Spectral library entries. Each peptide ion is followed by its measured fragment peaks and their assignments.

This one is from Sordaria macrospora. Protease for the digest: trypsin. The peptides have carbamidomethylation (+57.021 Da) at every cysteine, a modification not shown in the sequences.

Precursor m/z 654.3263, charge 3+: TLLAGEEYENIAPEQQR
1248.587 12
1120.508 70 = b10
1103.494 33 = b10-NH3
1084.521 16 = y9
1082.457 49
1018.456 55
1006.465 44 = b9
956.481 43
955.490 34 = y8
906.379 43
878.422 12
877.431 18 = b8
859.420 11 = b8-H2O
841.448 51 = y7
728.367 427 = y6
714.372 53 = b7
711.338 11 = y6-NH3
696.347 13 = b7-H2O
657.329 999 = y5
640.305 52 = y5-NH3
608.214 11
585.319 11 = b6
560.275 55 = y4
500.234 16
431.234 73 = y3
407.156 11 = internal-YEN
387.151 13 = internal-AGEE
328.222 43 = b3
301.812 56
293.113 22 = internal-EY
244.092 13 = internal-EN
227.175 24 = internal-LL
226.081 19 = internal-EN-H2O
215.138 143 = b2
200.141 11
199.180 57 = internal-LL-CO
199.107 11
187.144 215 = a2
175.119 40 = y1
136.075 52 = immonium Y
Conf.: secure